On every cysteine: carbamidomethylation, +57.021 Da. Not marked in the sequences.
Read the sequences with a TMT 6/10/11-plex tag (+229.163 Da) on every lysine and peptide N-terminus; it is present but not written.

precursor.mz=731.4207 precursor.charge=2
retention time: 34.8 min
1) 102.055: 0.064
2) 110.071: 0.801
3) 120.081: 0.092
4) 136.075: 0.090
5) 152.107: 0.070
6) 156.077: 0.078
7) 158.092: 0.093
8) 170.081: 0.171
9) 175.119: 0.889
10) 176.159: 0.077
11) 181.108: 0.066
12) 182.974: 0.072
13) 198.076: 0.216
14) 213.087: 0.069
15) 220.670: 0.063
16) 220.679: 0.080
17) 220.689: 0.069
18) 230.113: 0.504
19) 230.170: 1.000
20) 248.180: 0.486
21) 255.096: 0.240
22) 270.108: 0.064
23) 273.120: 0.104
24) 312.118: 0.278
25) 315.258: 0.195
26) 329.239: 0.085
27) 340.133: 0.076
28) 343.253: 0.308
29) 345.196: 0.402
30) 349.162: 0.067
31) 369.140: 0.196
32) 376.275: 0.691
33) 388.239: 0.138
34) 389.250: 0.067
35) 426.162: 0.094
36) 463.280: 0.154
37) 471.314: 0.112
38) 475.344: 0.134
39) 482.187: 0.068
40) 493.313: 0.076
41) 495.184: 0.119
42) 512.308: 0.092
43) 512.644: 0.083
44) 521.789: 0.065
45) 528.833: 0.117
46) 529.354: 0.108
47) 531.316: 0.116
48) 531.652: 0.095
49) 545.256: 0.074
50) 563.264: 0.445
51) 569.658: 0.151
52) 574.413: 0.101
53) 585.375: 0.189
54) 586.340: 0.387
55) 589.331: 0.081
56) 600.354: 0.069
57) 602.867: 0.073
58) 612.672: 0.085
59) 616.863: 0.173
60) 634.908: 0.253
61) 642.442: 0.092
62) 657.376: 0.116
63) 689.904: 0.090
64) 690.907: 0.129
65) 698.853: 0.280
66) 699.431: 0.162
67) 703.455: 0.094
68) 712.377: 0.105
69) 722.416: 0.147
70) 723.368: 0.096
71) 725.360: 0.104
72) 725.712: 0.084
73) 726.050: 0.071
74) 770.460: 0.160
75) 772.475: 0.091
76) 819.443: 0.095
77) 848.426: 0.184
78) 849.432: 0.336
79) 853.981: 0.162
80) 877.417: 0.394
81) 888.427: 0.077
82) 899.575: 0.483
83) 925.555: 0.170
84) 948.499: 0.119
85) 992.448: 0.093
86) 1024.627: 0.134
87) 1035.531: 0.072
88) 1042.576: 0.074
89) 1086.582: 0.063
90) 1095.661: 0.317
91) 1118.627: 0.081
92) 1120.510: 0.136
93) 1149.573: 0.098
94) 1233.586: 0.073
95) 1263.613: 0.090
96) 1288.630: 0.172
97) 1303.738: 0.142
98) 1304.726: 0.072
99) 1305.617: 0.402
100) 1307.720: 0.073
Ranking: {"DW(diox)PVEVVK": "90%"}
Mods: dioxidation on W2 | Error: -0.8 ppm | Intensity explained: 21% | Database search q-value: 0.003 | Taxon: Oceanidesulfovibrio marinus | Observed mass: 1460.827 Da
Fragment annotation: y1 = 376.275, y2 = 475.344, y3 = 574.413, y4 = 703.455, y6 = 899.575, b1 = 345.196, b2 = 563.264, b5 = 888.427, b2-H2O = 545.256, precursor-H2O²⁺ = 722.416, imm E = 102.055, tag ion = 230.170

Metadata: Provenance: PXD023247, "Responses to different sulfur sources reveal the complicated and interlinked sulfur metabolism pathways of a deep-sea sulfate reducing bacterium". Species sampled: Oceanidesulfovibrio marinus. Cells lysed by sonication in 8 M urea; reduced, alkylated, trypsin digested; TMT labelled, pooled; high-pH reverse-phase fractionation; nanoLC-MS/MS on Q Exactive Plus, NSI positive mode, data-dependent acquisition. The peptides come from proteins digested with trypsin. Acquisition: HCD on Q Exactive Plus.